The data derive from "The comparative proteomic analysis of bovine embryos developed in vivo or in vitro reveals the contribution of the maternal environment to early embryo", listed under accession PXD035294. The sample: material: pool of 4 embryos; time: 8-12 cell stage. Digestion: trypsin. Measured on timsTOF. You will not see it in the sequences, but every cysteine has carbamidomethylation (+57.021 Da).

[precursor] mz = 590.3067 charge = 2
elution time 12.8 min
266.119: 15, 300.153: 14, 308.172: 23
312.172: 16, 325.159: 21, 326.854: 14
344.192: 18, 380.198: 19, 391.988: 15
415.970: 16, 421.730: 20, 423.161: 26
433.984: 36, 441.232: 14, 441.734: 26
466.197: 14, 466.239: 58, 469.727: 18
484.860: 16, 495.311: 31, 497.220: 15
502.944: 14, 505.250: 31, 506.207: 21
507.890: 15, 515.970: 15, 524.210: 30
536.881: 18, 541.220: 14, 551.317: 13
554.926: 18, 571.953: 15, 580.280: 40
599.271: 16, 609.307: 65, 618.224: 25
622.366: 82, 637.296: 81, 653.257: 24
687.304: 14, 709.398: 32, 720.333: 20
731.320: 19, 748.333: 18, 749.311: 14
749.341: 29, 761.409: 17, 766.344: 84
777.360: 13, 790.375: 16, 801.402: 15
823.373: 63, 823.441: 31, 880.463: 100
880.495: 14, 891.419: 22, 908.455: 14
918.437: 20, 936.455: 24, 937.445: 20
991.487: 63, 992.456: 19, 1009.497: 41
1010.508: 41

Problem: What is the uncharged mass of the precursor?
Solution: 1178.599 Da, from (m/z − 1.00728) × 2.

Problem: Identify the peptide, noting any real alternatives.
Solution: GIEGNSAGHLPK (very strong, 99%)

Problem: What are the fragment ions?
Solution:
b3	300.153
GHL internal	308.172
y10^2	505.250
b6-NH3	541.220
y6	622.366
y7	709.398
b9	823.373
y8	823.441
y9	880.463
a10	908.455
b10-H2O	918.437
b10	936.455
y10-H2O	991.487
y10	1009.497
y10 iso1	1010.508

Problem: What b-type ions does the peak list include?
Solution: b3, b9 and b10.